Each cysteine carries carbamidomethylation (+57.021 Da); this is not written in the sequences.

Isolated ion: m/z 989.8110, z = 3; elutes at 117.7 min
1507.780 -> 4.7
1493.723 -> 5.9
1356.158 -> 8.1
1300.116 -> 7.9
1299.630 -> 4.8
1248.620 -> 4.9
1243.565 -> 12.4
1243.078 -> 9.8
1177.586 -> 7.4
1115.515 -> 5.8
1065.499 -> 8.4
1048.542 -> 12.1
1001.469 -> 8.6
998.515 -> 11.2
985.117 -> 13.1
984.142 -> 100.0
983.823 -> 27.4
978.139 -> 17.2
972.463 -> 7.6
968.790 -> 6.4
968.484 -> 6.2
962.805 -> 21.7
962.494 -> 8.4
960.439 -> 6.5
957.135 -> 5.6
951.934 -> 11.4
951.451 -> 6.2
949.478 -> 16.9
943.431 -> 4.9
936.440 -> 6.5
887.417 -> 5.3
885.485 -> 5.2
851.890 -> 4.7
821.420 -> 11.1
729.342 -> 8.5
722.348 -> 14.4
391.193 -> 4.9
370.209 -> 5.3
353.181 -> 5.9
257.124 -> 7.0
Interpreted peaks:
391.193  y3
722.348  y6
821.420  y7
949.478  y8
1048.542  y9
1177.586  y10
1248.620  y11
1493.723  y14
1243.078  y23²⁺
1299.630  y24²⁺
1356.158  y25²⁺
257.124  b2
370.209  b3
960.439  b18²⁺
943.431  y18-H2O²⁺
353.181  b3-NH3
729.342  b13-NH3²⁺
851.890  b16-NH3²⁺
887.417  b17-NH3²⁺
951.451  b18-H2O²⁺
951.934  b18-NH3²⁺
1001.469  b19-NH3²⁺
1065.499  b20-NH3²⁺
968.484  precursor-CH4SO³⁺
983.823  precursor-H2O³⁺
984.142  precursor-NH3³⁺
Proposed sequence: QQLINTHQTHGTDTGSAEVQVAM[Oxidation]LSER
Confidence: 0.90
Calculated mass: 2966.4152 Da | Error: -1.4 ppm | Backbone bonds with an ion: 11 of 26 | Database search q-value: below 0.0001 | Order not fixed by the main ion series: N5-D13, T14-S16, A22-L24, S25-R27

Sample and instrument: Recorded for this sample: organism: Synechococcus; treatment: cyanophage infection. Proteolytic enzyme: trypsin. The measurements used Q Exactive as the mass spectrometer and HCD for fragmentation.